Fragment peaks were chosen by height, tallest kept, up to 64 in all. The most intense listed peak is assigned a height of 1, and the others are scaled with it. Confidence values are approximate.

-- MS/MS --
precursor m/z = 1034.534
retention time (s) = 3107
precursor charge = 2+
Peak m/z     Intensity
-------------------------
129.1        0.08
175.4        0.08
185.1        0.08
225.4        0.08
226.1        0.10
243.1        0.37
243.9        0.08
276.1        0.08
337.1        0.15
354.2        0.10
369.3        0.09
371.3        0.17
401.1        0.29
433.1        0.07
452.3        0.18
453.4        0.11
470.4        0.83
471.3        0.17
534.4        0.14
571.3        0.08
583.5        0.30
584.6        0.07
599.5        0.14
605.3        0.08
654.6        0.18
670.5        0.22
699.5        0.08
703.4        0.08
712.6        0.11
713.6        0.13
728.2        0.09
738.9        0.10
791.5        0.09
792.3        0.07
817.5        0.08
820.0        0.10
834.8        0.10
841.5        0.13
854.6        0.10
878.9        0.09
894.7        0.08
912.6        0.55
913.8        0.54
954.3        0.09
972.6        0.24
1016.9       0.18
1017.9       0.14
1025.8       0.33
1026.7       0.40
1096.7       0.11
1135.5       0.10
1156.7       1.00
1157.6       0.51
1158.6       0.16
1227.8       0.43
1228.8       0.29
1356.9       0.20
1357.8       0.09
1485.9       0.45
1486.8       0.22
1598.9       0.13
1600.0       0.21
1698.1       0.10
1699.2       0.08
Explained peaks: y(1) at 175.4, y(2) at 276.1, y(4) at 534.4, y(8) at 972.6, y(10) at 1156.7, y(11) at 1227.8, y(12) at 1356.9, y(13) at 1485.9, y(14) at 1598.9, y(15) at 1698.1, b(2) at 243.1, b(3) at 371.3, b(4) at 470.4, b(5) at 583.5, b(6) at 712.6, b(7) at 841.5, b(8) at 912.6, b(10) at 1096.7, y(11)-H2O++ at 605.3, b(2)-H2O at 225.4, b(2)-NH3 at 226.1, b(3)-NH3 at 354.2, b(4)-H2O at 452.3, b(8)-H2O at 894.7, parent-H2O++ at 1025.8, b(4) iso1 at 471.3, b(5) iso1 at 584.6, y(10) iso1 at 1157.6, y(11) iso1 at 1228.8, y(12) iso1 at 1357.8, y(13) iso1 at 1486.8, y(15) iso1 at 1699.2
First choice: NQKVIEEAPSPLLDEETR
Conf.: 99%
Matched intensity: 63%
Bond coverage: 11 of 17
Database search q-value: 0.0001

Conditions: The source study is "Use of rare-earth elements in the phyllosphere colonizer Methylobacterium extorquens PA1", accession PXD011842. The sample was sourced from Methylorubrum extorquens PA1. Sample details: strain: PA1; material: bacterial cells. The digesting enzyme was trypsin. Data were collected with HCD fragmentation on Orbitrap Fusion. Fragment masses are of low resolution, good to about 0.5 m/z.